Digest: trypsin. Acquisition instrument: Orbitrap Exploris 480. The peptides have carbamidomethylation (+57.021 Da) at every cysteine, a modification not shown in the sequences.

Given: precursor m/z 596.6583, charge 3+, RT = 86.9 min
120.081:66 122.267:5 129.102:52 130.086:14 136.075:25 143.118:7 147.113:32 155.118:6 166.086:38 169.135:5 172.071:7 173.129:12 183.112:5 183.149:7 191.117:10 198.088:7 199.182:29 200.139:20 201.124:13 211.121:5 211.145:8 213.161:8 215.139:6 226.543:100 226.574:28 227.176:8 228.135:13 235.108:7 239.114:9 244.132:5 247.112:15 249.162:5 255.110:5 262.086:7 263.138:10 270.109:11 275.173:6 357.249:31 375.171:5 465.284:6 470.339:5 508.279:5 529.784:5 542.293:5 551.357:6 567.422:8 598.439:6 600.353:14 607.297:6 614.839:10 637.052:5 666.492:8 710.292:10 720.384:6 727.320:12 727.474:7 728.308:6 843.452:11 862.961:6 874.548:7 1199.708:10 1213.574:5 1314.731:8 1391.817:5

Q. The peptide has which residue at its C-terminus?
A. Lysine, written K.

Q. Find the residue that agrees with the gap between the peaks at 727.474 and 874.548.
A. Measured gap 147.074 versus residue mass 147.068: a match to phenylalanine (F).

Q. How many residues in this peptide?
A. Peptide length = 15 residues.

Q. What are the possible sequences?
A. VM[+15.9949]NIDPDLFEKIPIK
Certainty: almost certain
Competing matches: none in contention

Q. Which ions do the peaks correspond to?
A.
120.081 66 F immonium
122.267 5 ?
129.102 52 y1-H2O
130.086 14 y1-NH3
136.075 25 ?
143.118 7 ?
147.113 32 y1
155.118 6 ?
166.086 38 ?
169.135 5 ?
172.071 7 ?
173.129 12 ?
183.112 5 b2-CH4SO
183.149 7 ?
191.117 10 ?
198.088 7 ?
199.182 29 ?
200.139 20 ?
201.124 13 ?
211.121 5 ?
211.145 8 ?
213.161 8 ?
215.139 6 ?
226.543 100 ?
226.574 28 ?
227.176 8 ?
228.135 13 ?
235.108 7 ?
239.114 9 ?
244.132 5 ?
247.112 15 b2
249.162 5 ?
255.110 5 ?
262.086 7 ?
263.138 10 ?
270.109 11 ?
275.173 6 ?
357.249 31 y3
375.171 5 int M[+15.9949]NI
465.284 6 ?
470.339 5 y4
508.279 5 ?
529.784 5 ?
542.293 5 ?
551.357 6 ?
567.422 8 ?
598.439 6 y5
600.353 14 y10(2+)
607.297 6 ?
614.839 10 ?
637.052 5 ?
666.492 8 ?
710.292 10 ?
720.384 6 ?
727.320 12 ?
727.474 7 y6
728.308 6 ?
843.452 11 ?
862.961 6 ?
874.548 7 y7
1199.708 10 y10
1213.574 5 ?
1314.731 8 y11
1391.817 5 ?